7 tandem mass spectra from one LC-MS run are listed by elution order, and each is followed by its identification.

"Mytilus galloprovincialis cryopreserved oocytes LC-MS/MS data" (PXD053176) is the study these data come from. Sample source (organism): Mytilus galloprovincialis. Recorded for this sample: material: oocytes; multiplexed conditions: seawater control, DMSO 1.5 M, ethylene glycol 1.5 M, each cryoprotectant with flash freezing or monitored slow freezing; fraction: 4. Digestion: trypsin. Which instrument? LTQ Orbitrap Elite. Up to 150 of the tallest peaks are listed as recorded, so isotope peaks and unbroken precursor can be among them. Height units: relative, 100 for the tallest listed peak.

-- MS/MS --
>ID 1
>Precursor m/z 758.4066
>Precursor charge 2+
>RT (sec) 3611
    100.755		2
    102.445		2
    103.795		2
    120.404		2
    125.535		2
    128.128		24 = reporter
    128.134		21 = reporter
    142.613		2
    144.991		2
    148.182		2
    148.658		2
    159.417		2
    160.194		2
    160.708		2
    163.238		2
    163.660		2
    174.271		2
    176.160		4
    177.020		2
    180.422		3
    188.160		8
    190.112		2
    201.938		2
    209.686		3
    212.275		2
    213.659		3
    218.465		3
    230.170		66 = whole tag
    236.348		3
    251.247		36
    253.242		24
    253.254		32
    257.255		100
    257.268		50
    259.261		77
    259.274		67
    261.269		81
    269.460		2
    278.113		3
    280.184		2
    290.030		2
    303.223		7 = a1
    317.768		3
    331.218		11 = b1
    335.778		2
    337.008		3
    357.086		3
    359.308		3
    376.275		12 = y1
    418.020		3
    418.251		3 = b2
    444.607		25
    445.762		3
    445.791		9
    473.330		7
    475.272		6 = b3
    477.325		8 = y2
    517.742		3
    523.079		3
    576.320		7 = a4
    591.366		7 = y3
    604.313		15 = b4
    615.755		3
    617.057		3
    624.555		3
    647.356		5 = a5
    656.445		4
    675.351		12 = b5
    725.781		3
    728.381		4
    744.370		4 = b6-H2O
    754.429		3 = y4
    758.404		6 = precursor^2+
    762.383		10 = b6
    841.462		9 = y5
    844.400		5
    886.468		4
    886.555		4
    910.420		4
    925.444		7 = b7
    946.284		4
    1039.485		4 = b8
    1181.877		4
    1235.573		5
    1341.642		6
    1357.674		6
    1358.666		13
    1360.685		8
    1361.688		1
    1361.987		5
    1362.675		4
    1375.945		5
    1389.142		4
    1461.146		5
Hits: {"(+229.16)-TSGEASYNTK(+229.16)": "fairly high"}
Theoretical neutral mass: 1514.7982 Da
Error: +0.3 ppm
Order taken from the database: none

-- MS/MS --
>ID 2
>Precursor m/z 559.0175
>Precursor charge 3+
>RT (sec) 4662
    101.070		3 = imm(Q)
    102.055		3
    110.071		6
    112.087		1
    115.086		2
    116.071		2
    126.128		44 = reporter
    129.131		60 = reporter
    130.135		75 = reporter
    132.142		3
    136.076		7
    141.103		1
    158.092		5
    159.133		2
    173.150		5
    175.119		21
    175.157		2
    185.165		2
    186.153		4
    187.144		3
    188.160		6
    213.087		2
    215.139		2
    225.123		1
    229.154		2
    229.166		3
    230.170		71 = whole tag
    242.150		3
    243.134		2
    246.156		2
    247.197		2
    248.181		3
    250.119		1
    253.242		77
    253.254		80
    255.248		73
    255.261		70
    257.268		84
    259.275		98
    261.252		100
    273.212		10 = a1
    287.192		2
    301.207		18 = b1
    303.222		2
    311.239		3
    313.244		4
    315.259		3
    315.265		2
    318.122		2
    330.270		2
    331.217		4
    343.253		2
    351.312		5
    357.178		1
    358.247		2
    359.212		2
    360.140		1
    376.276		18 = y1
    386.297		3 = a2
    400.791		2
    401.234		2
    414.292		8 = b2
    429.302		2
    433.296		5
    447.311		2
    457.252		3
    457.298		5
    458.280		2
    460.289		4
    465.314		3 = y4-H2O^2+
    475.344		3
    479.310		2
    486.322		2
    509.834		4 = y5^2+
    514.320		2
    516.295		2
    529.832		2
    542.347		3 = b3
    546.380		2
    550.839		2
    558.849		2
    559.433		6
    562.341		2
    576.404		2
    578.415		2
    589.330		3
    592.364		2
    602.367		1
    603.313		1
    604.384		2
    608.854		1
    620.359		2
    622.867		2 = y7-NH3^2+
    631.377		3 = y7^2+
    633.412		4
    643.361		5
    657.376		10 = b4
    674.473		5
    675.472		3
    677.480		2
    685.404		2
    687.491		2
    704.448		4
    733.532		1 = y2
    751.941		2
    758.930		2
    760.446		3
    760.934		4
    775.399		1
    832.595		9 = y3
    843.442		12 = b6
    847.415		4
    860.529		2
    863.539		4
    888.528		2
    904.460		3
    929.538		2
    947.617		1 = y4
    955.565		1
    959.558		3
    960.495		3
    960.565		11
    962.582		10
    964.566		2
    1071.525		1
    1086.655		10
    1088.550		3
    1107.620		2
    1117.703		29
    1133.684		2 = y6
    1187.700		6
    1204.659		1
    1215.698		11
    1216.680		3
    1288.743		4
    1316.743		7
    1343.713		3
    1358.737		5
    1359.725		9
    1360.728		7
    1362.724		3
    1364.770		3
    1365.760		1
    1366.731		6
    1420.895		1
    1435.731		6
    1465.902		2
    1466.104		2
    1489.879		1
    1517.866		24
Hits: {"(+229.16)-AIQDADVK(+229.16)K(+229.16)": "fairly high"}
Theoretical neutral mass: 1674.0285 Da
Error: +1.3 ppm
Order taken from the database: none
Likely interfering peptide: (+229.16)-K(+229.16)QLEEETLAR/3 at m/z 559.00, with y1 175.119, y2 246.156, y4 460.289, y5 589.330, y7 847.415, y8 960.495, b5 1086.655, y9 1088.550, b6 1215.698, b7 1316.743

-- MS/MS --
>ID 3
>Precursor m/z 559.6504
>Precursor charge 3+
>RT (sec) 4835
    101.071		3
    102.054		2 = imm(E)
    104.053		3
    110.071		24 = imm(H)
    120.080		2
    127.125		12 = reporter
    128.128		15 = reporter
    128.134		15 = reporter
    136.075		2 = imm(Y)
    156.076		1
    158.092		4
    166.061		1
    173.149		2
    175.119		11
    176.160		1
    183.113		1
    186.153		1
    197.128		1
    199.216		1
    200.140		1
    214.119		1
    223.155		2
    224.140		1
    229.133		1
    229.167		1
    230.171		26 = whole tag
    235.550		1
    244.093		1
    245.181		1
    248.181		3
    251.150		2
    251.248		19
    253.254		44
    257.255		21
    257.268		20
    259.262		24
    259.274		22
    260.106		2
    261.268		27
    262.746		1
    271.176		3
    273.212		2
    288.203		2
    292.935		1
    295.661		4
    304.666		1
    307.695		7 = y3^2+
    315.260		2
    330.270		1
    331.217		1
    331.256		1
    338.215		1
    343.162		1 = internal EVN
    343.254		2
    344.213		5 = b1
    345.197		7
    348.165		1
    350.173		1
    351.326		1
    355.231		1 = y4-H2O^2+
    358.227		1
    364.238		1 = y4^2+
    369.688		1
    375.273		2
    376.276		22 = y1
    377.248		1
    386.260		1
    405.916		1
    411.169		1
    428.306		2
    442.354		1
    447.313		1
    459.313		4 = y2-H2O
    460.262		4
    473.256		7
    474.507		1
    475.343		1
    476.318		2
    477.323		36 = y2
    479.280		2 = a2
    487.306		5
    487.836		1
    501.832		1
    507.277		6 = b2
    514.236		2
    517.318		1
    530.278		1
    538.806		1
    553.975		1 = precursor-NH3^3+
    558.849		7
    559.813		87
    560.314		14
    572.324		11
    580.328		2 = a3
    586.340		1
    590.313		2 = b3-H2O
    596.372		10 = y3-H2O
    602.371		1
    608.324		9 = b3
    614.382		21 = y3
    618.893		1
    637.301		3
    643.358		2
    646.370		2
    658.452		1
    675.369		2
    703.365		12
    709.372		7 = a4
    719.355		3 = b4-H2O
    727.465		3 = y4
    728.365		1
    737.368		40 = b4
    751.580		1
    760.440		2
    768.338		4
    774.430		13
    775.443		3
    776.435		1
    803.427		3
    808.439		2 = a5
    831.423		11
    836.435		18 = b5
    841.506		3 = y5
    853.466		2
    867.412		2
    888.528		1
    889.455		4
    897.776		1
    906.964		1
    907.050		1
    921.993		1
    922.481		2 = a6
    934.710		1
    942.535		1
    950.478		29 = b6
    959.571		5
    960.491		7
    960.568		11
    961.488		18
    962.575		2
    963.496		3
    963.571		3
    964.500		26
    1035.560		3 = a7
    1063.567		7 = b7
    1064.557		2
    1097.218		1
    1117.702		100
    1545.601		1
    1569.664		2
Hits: {"(+229.16)-NYTEVNLHTK(+229.16)": "high"}
Theoretical neutral mass: 1675.9299 Da
Error: -0.3 ppm
Order taken from the database: none

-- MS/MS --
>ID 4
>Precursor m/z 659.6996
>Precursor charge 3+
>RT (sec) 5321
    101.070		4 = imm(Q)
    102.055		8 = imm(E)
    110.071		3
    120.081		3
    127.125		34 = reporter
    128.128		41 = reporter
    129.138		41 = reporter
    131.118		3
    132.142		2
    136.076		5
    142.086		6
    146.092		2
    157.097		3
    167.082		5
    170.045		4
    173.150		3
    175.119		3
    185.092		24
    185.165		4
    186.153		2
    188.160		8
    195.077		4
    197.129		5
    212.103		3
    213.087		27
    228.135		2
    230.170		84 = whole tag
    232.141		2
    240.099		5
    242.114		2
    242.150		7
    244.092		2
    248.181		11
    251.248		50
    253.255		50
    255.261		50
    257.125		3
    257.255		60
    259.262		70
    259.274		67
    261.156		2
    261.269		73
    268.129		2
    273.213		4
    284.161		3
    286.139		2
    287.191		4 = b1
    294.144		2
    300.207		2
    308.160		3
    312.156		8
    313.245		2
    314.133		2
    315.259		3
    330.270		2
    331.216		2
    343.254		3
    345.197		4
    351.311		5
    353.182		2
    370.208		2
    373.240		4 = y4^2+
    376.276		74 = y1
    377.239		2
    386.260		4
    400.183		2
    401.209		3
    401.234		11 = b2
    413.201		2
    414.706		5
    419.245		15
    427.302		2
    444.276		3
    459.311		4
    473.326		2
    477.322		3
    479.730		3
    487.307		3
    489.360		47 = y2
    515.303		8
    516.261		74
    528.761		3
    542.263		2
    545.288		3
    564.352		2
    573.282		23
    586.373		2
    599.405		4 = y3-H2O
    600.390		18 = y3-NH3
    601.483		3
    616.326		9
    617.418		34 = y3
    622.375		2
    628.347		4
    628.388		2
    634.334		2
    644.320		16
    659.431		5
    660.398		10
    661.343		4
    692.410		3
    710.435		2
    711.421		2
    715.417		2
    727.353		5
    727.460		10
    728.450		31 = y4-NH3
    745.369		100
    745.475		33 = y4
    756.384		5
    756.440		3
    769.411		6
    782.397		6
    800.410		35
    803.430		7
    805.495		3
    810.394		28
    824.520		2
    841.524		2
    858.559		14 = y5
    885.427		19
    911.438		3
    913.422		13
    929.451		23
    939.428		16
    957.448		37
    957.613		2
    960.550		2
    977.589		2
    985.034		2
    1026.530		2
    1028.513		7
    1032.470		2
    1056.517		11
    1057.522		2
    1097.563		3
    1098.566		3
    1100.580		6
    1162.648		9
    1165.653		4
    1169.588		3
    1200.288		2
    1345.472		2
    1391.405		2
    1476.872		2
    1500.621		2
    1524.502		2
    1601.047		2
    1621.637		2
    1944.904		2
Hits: {"(+229.16)-GNNGAM(+15.99)TEVIQQLK(+229.16)": "high"}
Theoretical neutral mass: 1976.0767 Da
Error: +0.2 ppm
Order taken from the database: N3-V9
Likely interfering peptide: (+229.16)-DGLIQSTK(+229.16)/2 at m/z 660.40, with y2 477.322, b3 515.303, y3 564.352, b4 628.388, y4 692.410, b5 756.440, y5 805.495

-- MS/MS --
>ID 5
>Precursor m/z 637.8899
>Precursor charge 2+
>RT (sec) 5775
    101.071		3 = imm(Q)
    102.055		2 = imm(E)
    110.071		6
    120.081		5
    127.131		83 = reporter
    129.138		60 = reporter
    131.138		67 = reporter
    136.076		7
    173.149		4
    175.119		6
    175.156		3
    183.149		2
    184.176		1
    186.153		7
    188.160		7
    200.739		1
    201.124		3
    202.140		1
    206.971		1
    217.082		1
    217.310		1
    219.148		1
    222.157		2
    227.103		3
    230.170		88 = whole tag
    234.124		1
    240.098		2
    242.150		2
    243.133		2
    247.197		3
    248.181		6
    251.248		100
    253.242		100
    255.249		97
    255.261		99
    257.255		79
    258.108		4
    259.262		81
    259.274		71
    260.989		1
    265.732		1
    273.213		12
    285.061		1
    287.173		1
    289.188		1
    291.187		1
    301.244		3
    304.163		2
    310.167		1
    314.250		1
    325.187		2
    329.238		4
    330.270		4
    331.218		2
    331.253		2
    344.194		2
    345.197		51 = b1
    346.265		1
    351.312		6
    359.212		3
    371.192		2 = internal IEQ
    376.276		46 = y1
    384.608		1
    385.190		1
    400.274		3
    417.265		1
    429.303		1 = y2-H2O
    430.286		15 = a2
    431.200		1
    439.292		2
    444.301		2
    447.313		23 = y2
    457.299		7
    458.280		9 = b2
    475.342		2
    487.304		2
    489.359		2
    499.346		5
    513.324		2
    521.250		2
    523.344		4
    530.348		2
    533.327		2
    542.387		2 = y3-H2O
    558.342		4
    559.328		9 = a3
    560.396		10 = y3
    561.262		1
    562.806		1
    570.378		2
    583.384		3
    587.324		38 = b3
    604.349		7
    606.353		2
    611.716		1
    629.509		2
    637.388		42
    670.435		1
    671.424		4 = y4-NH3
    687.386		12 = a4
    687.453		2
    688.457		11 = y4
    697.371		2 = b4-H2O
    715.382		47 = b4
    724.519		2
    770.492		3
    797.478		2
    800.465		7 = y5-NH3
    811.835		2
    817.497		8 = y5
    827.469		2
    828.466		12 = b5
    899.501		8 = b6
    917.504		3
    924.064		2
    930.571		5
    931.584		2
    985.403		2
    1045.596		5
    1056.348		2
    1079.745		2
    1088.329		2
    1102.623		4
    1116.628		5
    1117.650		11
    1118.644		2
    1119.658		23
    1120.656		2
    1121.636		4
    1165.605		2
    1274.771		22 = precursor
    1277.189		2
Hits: {"(+229.16)-DIEQIAK(+229.16)": "high"}
Theoretical neutral mass: 1273.7647 Da
Error: +0.4 ppm
Order taken from the database: none

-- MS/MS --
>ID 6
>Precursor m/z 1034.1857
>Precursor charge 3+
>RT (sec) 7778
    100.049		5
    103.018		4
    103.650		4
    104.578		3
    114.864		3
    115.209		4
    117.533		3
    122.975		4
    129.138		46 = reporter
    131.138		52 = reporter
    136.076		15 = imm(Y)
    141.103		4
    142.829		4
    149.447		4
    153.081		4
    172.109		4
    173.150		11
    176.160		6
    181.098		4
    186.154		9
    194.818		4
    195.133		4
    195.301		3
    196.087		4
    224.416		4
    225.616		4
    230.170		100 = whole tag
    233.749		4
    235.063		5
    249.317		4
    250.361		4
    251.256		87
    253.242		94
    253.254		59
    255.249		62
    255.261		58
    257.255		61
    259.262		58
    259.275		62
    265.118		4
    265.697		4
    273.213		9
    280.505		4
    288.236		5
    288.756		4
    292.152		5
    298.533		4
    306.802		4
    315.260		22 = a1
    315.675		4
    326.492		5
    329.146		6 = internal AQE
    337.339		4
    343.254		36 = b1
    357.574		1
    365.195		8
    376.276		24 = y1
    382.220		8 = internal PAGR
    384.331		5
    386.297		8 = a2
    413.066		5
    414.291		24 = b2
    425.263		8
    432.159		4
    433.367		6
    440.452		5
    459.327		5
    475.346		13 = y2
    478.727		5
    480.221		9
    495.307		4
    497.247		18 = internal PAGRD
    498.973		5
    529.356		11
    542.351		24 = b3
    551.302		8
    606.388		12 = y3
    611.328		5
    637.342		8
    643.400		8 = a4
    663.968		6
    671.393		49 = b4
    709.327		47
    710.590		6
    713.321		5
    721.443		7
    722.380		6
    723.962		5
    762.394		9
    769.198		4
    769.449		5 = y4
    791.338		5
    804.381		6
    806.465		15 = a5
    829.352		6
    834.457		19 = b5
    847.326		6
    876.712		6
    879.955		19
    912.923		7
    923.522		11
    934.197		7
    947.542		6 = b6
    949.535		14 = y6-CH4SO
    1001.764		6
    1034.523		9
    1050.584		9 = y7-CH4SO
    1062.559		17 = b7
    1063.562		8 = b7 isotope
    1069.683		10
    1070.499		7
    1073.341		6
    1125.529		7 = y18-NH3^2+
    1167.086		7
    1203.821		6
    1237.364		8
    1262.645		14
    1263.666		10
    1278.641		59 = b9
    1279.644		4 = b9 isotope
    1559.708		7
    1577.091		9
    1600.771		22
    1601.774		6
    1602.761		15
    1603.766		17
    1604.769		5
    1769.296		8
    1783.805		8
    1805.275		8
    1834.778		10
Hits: {"(+229.16)-LAQEYIDTDPAGRDPDTPM(+15.99)YMVK(+229.16)": "high"}
Theoretical neutral mass: 3099.5299 Da
Error: +1.7 ppm
Order taken from the database: T8-D9, P10-M19

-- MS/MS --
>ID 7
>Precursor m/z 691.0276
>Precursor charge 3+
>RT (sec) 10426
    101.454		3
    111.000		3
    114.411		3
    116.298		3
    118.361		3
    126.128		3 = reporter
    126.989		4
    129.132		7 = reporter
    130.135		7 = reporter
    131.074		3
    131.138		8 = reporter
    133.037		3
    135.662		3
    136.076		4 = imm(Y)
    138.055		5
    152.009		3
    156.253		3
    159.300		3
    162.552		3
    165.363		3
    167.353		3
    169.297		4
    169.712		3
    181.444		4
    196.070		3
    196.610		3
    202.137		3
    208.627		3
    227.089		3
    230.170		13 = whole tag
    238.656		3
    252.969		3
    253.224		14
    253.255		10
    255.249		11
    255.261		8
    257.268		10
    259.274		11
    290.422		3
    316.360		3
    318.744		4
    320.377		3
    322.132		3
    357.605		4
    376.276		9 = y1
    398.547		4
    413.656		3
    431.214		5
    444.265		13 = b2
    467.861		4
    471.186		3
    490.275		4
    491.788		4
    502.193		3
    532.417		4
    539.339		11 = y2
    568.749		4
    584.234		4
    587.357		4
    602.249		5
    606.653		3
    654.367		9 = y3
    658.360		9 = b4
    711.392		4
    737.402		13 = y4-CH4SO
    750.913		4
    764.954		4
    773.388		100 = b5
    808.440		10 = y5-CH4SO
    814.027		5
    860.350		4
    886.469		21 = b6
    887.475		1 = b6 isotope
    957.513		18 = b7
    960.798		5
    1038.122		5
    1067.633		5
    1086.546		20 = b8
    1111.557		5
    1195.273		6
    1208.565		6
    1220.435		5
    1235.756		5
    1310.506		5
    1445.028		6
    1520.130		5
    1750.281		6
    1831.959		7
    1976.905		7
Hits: {"(+229.16)-VDVDDLAEIAM(+15.99)DYK(+229.16)": "high"}
Theoretical neutral mass: 2070.0597 Da
Error: +0.6 ppm
Order taken from the database: V1-D2, V3-D4, I9-M11